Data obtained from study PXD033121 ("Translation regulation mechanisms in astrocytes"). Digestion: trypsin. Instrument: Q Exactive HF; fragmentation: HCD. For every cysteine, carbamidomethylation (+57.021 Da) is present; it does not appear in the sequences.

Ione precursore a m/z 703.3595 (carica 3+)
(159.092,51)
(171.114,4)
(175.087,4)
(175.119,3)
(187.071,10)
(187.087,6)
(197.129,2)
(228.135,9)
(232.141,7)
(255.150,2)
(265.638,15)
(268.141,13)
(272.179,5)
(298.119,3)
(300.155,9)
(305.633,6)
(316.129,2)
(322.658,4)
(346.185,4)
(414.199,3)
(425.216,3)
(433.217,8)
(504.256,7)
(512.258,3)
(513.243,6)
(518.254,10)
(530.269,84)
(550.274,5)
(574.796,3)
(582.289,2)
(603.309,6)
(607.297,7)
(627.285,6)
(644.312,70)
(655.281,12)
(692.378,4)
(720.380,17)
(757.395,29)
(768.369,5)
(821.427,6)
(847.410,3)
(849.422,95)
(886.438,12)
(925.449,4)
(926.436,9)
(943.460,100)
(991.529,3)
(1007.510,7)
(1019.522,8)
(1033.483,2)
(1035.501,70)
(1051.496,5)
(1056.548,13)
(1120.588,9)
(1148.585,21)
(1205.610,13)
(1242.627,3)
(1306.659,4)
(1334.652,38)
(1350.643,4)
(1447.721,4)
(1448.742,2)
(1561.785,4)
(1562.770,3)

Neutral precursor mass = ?
Using (m/z − 1.00728) × 3, the mass is 2107.057 Da.

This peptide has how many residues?
A total of 19 residues.

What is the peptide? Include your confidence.
QRPGQGLEWIGEINPSNGR
P(correct): 0.99

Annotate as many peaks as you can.
y1 at 175.119 | y2 at 232.141 | y3 at 346.185 | y4 at 433.217 | y5 at 530.269 | y5 2+ at 265.638 | y6 at 644.312 | y6 2+ at 322.658 | y7 at 757.395 | y8 at 886.438 | y9 at 943.460 | y10 at 1056.548 | y11 at 1242.627 | y5-H2O at 512.258 | y5-NH3 at 513.243 | y6-NH3 at 627.285 | y9-H2O at 925.449 | y9-NH3 at 926.436 | b2-NH3 at 268.141 | b5-NH3 at 550.274 | b6-NH3 at 607.297 | b7-NH3 at 720.380 | b8-NH3 at 849.422 | b8-NH3 2+ at 425.216 | b9-NH3 at 1035.501 | b9-NH3 2+ at 518.254 | b10-NH3 at 1148.585 | b10-NH3 2+ at 574.796 | b11-NH3 at 1205.610 | b11-NH3 2+ at 603.309 | b12-NH3 at 1334.652 | b13-NH3 at 1447.721 | b14-NH3 at 1561.785 | int(GL) at 171.114 | int(GE) at 187.071 | int(IN) at 228.135 | int(EW-H2O) at 298.119 | int(GLE) at 300.155 | int(EW) at 316.129 | int(GEIN) at 414.199 | int(PGQGLE) at 582.289 | immonium W at 159.092